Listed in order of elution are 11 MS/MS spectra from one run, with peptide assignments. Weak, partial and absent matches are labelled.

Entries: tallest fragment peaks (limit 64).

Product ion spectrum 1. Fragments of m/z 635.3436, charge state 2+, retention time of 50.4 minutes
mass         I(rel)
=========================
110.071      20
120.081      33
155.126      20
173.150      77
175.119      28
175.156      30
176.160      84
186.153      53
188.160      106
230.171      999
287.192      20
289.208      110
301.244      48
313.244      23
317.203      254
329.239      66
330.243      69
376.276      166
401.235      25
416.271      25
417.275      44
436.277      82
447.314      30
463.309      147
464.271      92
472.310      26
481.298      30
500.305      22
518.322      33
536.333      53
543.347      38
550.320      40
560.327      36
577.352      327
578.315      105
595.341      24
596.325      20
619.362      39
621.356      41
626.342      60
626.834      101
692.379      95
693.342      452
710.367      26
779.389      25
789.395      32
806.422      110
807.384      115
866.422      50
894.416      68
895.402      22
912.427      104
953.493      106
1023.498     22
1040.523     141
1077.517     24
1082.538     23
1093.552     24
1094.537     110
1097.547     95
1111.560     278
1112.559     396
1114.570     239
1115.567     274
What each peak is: y_1 +K(+229.16) at 376.276, y_2 +S at 463.309, y_3 +N at 577.352, y_4 +D at 692.379, y_5 +N at 806.422, y_6 +F at 953.493, b_1 +(+229.16)-S at 317.203, b_2 +F at 464.271, b_3 +N at 578.315, b_4 +D at 693.342, b_5 +N at 807.384, b_6 +S at 894.416, y_3-NH3 at 560.327, y_5-NH3 at 789.395, a_1 at 289.208, a_2 at 436.277, a_3 at 550.320, a_5 at 779.389, a_6 at 866.422, precursor-H2O 2+ at 626.342, precursor-NH3 2+ at 626.834, imm F at 120.081, whole tag at 230.171
Peptide: (+229.16)-SFNDNSK(+229.16) (confidence 99%)

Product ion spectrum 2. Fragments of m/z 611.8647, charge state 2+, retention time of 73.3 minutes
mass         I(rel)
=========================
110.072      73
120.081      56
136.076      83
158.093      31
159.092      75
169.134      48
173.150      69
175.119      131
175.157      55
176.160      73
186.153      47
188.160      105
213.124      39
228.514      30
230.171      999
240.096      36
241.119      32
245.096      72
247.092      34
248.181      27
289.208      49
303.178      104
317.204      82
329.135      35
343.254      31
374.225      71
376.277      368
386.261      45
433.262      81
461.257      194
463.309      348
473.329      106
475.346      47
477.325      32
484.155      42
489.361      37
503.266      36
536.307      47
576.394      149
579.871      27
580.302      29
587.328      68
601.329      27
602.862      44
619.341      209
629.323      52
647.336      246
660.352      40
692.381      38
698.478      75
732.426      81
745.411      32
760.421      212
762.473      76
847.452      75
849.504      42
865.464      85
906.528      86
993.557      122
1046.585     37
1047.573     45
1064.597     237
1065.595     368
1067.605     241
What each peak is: y_1 +K(+229.16) at 376.277, y_2 +S at 463.309, y_3 +I at 576.394, y_4 +W at 762.473, y_5 +S at 849.504, y_6 +G at 906.528, b_1 +(+229.16)-S at 317.204, b_2 +G at 374.225, b_3 +S at 461.257, b_4 +W at 647.336, b_5 +I at 760.421, b_6 +S at 847.452, b_4-H2O at 629.323, a_1 at 289.208, a_3 at 433.262, a_4 at 619.341, a_5 at 732.426, precursor-H2O 2+ at 602.862, imm W at 159.092, whole tag at 230.171
Peptide: (+229.16)-SGSWISK(+229.16) (confidence 99%)

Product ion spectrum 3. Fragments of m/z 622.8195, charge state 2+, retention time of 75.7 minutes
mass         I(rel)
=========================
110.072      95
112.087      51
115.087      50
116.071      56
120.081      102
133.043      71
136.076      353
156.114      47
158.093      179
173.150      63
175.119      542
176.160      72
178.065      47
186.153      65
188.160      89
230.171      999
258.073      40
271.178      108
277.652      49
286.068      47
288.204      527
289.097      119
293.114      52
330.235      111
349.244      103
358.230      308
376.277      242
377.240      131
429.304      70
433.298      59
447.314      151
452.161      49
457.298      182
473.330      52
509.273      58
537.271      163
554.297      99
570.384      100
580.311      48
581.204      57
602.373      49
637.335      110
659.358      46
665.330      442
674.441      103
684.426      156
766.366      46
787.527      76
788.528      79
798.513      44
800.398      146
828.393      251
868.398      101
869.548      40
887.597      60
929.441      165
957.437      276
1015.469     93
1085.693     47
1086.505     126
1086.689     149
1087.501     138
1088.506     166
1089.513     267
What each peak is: y_1 +R at 175.119, y_2 +I at 288.204, y_4 +YE at 580.311, y_6 +C(+57.02)Q at 868.398, b_1 +(+229.16)-F at 377.240, b_2 +C(+57.02) at 537.271, b_3 +Q at 665.330, b_4 +Y at 828.393, b_5 +E at 957.437, y_1-NH3 at 158.093, y_2-NH3 at 271.178, a_1 at 349.244, a_2 at 509.273, a_3 at 637.335, a_4 at 800.398, a_5 at 929.441, C(+57.02)QY internal at 452.161, C(+57.02)QYE internal at 581.204, imm R-NH3 at 112.087, imm F at 120.081, imm C(cam) at 133.043, imm Y at 136.076, whole tag at 230.171
Peptide: (+229.16)-FC(+57.02)QYEIR (confidence 99%)

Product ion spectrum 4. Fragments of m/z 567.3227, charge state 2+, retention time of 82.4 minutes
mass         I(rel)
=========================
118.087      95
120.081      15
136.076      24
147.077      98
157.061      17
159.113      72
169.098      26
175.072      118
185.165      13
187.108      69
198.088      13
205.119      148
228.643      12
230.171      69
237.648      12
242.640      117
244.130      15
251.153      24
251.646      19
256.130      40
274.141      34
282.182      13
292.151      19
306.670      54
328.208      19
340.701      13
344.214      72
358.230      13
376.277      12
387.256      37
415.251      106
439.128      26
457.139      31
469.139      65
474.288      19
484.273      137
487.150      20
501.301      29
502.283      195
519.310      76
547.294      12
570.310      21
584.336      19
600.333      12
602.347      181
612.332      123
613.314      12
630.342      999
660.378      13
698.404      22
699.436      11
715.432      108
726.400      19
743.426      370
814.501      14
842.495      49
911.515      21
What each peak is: y_1 +V at 118.087, y_2 +S at 205.119, y_3 +S at 292.151, b_1 +(+229.16)-N at 344.214, b_2 +A at 415.251, b_3 +S at 502.283, b_4 +Q at 630.342, b_5 +I at 743.426, b_6 +V at 842.495, y_2-H2O at 187.108, y_3-H2O at 274.141, b_3-H2O at 484.273, b_4-H2O at 612.332, b_4-NH3 at 613.314, b_5-NH3 at 726.400, b_7-H2O at 911.515, a_2 at 387.256, a_3 at 474.288, a_4 at 602.347, a_5 at 715.432, a_6 at 814.501, SS-CO internal at 147.077, SS-H2O internal at 157.061, SS internal at 175.072, whole tag at 230.171
Peptide: (+229.16)-NASQIVSSV (confidence 99%)

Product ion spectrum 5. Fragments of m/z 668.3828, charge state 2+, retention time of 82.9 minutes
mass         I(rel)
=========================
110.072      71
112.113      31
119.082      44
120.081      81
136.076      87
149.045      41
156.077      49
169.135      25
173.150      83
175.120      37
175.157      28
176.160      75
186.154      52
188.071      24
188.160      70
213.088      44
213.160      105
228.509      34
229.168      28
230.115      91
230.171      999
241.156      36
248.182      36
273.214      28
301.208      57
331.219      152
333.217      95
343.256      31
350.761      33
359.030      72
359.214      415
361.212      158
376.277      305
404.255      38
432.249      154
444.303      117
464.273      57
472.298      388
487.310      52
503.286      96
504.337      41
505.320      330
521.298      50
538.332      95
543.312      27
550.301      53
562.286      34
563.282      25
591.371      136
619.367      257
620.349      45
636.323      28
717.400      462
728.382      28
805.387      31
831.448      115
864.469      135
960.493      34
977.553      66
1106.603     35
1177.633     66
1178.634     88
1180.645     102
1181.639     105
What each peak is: y_1 +K(+229.16) at 376.277, y_2 +E at 505.320, y_3 +D at 620.349, y_4 +P at 717.400, y_5 +F at 864.469, y_6 +L at 977.553, b_1 +(+229.16)-E at 359.214, b_2 +L at 472.298, b_3 +F at 619.367, b_5 +PD at 831.448, b_6 +E at 960.493, y_2-H2O at 487.310, a_1 at 331.219, a_2 at 444.303, a_3 at 591.371, PD internal at 213.088, imm F at 120.081, whole tag at 230.171
Peptide: (+229.16)-ELFPDEK(+229.16) (confidence 99%)

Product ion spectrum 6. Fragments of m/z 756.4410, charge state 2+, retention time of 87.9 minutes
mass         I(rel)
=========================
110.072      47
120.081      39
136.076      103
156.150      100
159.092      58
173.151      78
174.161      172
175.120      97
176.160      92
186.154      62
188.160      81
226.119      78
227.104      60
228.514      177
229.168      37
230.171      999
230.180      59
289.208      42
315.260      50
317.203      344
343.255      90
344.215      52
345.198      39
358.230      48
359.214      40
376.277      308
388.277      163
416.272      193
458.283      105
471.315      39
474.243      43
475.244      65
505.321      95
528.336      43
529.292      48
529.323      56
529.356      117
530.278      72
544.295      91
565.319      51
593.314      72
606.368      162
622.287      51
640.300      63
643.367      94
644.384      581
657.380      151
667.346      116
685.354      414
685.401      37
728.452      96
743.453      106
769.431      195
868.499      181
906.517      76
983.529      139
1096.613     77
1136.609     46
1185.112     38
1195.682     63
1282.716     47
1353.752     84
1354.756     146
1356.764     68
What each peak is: y_1 +K(+229.16) at 376.277, y_2 +E at 505.321, y_3 +T at 606.368, y_4 +Y at 769.431, y_5 +V at 868.499, y_6 +D at 983.529, y_7 +I at 1096.613, y_8 +V at 1195.682, b_1 +(+229.16)-S at 317.203, b_2 +V at 416.272, b_3 +I at 529.356, b_4 +D at 644.384, b_5 +V at 743.453, b_6 +Y at 906.517, b_8 +TE at 1136.609, a_1 at 289.208, a_2 at 388.277, imm Y at 136.076, whole tag at 230.171
Peptide: (+229.16)-SVIDVYTEK(+229.16) (confidence 99%)

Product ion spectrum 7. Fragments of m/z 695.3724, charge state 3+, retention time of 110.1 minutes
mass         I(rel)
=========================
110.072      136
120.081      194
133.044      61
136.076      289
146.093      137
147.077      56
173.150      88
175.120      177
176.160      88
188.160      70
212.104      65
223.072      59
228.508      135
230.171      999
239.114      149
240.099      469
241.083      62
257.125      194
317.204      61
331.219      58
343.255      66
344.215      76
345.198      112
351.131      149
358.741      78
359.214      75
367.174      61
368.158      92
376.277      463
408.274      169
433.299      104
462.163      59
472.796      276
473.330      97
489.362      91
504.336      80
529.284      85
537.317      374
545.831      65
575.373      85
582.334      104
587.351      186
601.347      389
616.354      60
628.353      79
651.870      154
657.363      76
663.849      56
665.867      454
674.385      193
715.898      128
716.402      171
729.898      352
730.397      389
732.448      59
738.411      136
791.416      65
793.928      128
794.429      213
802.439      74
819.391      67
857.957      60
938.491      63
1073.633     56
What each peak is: y_1 +K(+229.16) at 376.277, y_2 +G at 433.299, y_3 +A at 504.336, y_4 +A at 575.373, b_1 +(+229.16)-S at 317.204, b_3 +PD at 529.284, b_4 +V at 628.353, b_5 +Y at 791.416, b_6 +F at 938.491, imm F at 120.081, imm Y at 136.076, whole tag at 230.171
Peptide: (+229.16)-SPDVYFGENGTIAAGK(+229.16) (confidence 99%)

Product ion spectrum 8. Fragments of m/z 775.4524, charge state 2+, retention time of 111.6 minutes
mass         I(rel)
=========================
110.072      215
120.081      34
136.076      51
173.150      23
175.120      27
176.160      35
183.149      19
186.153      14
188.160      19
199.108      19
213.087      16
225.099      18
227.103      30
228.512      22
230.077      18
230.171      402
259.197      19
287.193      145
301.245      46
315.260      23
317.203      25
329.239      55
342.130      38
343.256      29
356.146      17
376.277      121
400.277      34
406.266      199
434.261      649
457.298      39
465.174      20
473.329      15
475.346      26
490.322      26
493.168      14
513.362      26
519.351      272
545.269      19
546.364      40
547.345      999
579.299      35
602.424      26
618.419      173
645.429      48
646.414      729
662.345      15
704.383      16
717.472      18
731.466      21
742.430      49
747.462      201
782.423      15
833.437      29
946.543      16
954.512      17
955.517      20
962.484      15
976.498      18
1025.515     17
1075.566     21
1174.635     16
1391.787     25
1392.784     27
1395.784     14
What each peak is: y_1 +K(+229.16) at 376.277, y_2 +V at 475.346, y_4 +EI at 717.472, y_7 +GGD at 946.543, b_1 +(+229.16)-V at 329.239, b_2 +Q at 457.298, b_6 at 833.437, b_7 +E at 962.484, b_8 +I at 1075.566, b_9 +V at 1174.635, a_1 at 301.245, imm F at 120.081, whole tag at 230.171
Peptide: (+229.16)-VQFGGDEIVK(+229.16) (confidence 90%)

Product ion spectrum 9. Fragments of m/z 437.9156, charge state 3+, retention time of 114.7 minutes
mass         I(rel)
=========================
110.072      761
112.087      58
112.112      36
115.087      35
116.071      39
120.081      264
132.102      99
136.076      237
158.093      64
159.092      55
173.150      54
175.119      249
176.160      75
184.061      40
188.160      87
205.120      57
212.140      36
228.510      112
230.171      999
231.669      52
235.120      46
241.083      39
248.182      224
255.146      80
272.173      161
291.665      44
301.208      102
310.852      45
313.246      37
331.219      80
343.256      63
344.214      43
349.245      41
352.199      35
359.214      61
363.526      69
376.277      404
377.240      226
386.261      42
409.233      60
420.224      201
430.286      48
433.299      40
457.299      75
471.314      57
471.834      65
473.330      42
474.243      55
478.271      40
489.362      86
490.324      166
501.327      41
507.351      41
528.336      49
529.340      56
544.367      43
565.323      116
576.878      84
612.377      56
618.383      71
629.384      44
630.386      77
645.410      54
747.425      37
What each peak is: y_1 +R at 175.119, y_2 +P at 272.173, y_3 +H at 409.233, y_3 2+ at 205.120, y_5 +GV at 565.323, b_1 +(+229.16)-F at 377.240, b_2 +I at 490.324, b_3 +Q at 618.383, b_4 +E at 747.425, y_1-NH3 at 158.093, y_2-NH3 at 255.146, a_1 at 349.245, imm H at 110.072, imm R-NH3 at 112.087, imm F at 120.081, whole tag at 230.171
Peptide: (+229.16)-FIQEGVHPR (confidence 99%)

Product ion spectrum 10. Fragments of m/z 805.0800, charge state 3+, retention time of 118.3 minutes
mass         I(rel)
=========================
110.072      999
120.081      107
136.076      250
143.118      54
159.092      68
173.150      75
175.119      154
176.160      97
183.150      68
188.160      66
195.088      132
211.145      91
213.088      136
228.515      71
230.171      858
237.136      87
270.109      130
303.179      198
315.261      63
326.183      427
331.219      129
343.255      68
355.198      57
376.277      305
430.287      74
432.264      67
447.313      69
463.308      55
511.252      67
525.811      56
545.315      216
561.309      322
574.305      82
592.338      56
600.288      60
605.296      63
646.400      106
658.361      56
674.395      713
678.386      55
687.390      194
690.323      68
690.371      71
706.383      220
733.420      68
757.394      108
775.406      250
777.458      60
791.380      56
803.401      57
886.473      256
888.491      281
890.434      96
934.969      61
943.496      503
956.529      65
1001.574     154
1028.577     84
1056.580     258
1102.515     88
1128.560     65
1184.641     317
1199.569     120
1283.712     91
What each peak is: y_1 +R at 175.119, y_2 +Q at 303.179, y_6 at 690.323, y_7 +L at 803.401, y_8 +S at 890.434, y_10 +PD at 1102.515, y_11 +P at 1199.569, y_11 2+ at 600.288, y_17 2+ at 934.969, b_2 +(+229.16)-SL at 430.287, b_3 +D at 545.315, b_5 +ET at 775.406, b_6 +L at 888.491, b_7 +L at 1001.574, b_5-H2O at 757.394, whole tag at 230.171
Peptide: (+229.16)-SLDETLLVNPPDSLASNDQR (confidence 98%)

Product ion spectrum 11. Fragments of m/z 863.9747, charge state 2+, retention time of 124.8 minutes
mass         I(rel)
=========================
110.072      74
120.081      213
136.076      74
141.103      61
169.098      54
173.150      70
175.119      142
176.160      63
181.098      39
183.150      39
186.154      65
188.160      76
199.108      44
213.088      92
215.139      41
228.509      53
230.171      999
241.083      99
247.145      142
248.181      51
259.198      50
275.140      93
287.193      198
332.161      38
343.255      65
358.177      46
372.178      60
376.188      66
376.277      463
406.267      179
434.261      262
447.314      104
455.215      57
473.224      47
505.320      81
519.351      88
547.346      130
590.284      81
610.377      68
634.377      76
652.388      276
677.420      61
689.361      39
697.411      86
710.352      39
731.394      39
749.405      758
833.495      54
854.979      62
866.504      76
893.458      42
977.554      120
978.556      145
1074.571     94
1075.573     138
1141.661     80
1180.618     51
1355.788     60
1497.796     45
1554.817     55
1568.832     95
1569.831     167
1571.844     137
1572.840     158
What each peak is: y_1 +R at 175.119, y_7 at 1141.661, y_9 +TL at 1355.788, b_3 +(+42.01)-SEI at 372.178, b_4 +T at 473.224, y_5-NH3 at 710.352, b_2-H2O at 241.083, b_4-H2O at 455.215, precursor-H2O 2+ at 854.979, imm F at 120.081, imm Y at 136.076, whole tag at 230.171
Peptide: (+42.01)-SEITLGK(+229.16)YLFER (confidence 70%)

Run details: The origin of the sample is Saccharomyces cerevisiae. The study asks which nuclear proteins change in abundance in the earliest stages of replicative aging in budding yeast. Nuclei from young daughter cells (about 0-2 generations) and moderately aged mother cells (about 6-7 generations) from mini-chemostat aging devices were compared by TMT proteomics, with 5 biological replicates per group multiplexed together. Nuclei isolated with a kit, bead-beaten in urea buffer, reduced, alkylated, methanol/chloroform precipitated, trypsin digested, C18 desalted, TMT labelled and pooled; nano C18 LC, 2 h gradient, Q Exactive HF-X, HCD MS2. Sample details: strain: BY4743 (diploid); material: isolated nuclei. The protease used was trypsin.